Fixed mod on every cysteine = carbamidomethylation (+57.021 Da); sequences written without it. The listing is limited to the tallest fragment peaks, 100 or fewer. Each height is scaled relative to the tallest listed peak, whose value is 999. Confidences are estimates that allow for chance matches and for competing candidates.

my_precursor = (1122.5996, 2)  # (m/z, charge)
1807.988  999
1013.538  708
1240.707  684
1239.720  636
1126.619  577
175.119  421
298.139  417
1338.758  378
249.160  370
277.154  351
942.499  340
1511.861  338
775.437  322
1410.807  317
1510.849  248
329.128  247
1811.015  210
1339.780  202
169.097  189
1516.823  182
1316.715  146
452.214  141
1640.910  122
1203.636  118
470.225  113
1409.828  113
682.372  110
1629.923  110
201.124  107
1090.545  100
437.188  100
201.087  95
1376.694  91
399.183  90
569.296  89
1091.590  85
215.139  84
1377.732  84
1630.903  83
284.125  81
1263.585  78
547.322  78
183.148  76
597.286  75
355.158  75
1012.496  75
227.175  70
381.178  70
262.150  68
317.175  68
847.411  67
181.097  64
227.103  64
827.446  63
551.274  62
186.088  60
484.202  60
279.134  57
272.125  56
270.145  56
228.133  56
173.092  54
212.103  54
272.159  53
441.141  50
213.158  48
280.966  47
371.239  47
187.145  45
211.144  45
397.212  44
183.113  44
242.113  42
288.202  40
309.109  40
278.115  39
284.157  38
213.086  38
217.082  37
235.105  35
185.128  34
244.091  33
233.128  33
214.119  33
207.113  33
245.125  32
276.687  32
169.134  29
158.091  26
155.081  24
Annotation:
y1 +R 175.119
y2 +I 288.202
y7 942.499
y8 +A 1013.538
y9 +L 1126.619
y10 +L 1239.720
y11 +V 1338.758
y12 +A 1409.828
y13 +T 1510.849
y16 +PAE 1807.988
b2 +IY 277.154
b3 +C 437.188
y1-NH3 158.091
y4-NH3 547.322
a2 249.160
internal TA-H2O 155.081
internal PA 169.097
internal TA 173.092
internal LA 185.128
internal AE 201.087
internal VL 213.158
internal LL 227.175
internal TAV 272.159
internal PAE 298.139
internal CPA 329.128
internal PAET 399.183
internal PAETA 470.225
y13 iso1 1511.861
Top candidate: IYCPAETAVLLASYQYLIR
Match confidence: probable
PTMs: only the fixed ones | Calculated mass: 2243.1660 Da | Precursor mass error: +8.3 ppm | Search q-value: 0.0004 | From protein: Putative merlin/moesin/ezrin/radixin (G4VND1) | Residues: 115-133 | Species: Schistosoma mansoni | Neutral mass: 2243.185 Da | Order not shown by the fragments: I1-Y2, P4-E6, S13-L17

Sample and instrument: The sample under study is from Schistosoma mansoni. The sample: material: male posterior third (back end); time: adult, 45 days after mouse infection; sex: male. The digesting enzyme was trypsin.